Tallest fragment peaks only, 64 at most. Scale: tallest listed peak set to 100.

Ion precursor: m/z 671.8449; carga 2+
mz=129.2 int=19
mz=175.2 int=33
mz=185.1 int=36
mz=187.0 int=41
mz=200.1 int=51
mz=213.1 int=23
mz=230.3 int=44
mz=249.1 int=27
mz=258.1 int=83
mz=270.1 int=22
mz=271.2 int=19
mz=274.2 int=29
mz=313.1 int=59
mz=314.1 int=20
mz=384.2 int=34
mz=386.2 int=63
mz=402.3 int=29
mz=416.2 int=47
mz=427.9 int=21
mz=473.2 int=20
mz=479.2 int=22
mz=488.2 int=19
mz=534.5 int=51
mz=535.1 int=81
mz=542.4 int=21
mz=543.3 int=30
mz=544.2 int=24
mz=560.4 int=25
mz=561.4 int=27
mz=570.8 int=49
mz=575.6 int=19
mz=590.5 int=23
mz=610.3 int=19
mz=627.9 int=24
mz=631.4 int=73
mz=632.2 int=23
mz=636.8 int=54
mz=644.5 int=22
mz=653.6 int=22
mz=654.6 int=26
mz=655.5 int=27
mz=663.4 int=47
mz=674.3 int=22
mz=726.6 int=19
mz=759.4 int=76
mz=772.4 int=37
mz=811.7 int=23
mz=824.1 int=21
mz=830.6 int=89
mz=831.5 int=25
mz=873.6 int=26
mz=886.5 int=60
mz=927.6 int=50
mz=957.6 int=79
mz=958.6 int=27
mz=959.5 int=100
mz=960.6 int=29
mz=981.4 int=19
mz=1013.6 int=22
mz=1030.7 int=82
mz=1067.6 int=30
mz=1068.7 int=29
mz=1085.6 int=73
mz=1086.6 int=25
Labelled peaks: y4 at 416.2 | y7 +VTR at 772.4 | y8 +N at 886.5 | y9 +A at 957.6 | y9++ at 479.2 | y10 +Q at 1085.6 | y11++ +W at 636.8 | b2 +AW at 258.1 | b3 +Q at 386.2 | b8 at 927.6 | y1-H2O at 129.2 | y10-H2O at 1067.6 | a2 at 230.3 | y10++ or a5 at 543.3 | y9 isotope at 958.6 | y10 isotope at 1086.6
Suggested sequence: AWQANVTRPGDK
Chance of being right: 95%
Chemical formula: C58H91N19O18; Precursor error: -2.8 ppm; Matched intensity: 31%

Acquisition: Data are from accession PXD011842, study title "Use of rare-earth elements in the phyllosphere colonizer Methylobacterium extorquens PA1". Source species: Methylorubrum extorquens PA1. Sample conditions: strain: PA1; material: bacterial cells. The peptides result from digestion with trypsin. Measured on Orbitrap Fusion (HCD). Expect fragment mass errors of up to 0.5 m/z.